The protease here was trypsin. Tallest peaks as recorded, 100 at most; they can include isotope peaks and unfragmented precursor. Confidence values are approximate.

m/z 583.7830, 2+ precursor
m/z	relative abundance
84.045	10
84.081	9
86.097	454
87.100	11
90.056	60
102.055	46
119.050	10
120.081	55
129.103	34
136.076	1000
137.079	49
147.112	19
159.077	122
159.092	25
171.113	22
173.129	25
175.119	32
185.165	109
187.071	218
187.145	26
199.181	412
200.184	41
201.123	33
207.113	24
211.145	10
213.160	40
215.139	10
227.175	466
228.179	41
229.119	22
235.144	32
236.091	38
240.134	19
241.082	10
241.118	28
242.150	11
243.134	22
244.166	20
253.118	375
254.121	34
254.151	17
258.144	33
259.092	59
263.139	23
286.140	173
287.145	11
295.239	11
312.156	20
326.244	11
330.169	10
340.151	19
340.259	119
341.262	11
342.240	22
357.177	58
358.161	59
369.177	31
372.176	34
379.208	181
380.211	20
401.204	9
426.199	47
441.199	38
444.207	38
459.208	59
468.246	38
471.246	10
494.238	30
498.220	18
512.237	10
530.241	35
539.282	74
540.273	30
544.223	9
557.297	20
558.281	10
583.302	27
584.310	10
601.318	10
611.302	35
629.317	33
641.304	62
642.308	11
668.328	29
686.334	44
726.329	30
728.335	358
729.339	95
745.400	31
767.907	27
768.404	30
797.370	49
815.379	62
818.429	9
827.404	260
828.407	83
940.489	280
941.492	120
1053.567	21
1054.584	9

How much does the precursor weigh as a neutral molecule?
1165.551 Da, which is the difference m/z − 1.00728 multiplied by 2.

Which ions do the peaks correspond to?
90.056 [y1], 253.118 [y2], 187.071 [b2], 286.140 [b3], 357.177 [b4], 444.207 [b5], 557.297 [b6], 686.334 [b7], 815.379 [b8], 426.199 [b5-H2O], 539.282 [b6-H2O], 668.328 [b7-H2O], 797.370 [b8-H2O], 159.077 [a2], 258.144 [a3], 171.113 [internal AV], 173.129 [internal SI-CO], 201.123 [internal SI], 215.139 [internal IE-CO], 229.119 [internal EV], 235.144 [internal VY-CO], 241.082 [internal EE-H2O], 242.150 [internal AVA], 243.134 [internal IE], 259.092 [internal EE], 263.139 [internal VY], 312.156 [internal SIE-H2O], 330.169 [internal SIE], 340.151 [internal EEV-H2O], 358.161 [internal EEV], 372.176 [internal IEE], 401.204 [internal ASIE], 459.208 [internal SIEE], 471.246 [internal IEEV], 84.045 [immonium E-H2O], 86.097 [immonium L/I], 102.055 [immonium E], 136.076 [immonium Y], 87.100 [immonium L/I isotope], 137.079 [immonium Y isotope], 254.121 [y2 isotope], 287.145 [b3 isotope]

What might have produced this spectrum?
DAVASIEEVYA (near certain)
Likely co-fragmented peptide: LLLVSFDGFR [z=2] - 175.119 [y1], 227.175 [b2], 340.259 [b3], 379.208 [y3], 494.238 [y4], 641.304 [y5], 728.335 [y6], 827.404 [y7], 940.489 [y8], 1053.567 [y9]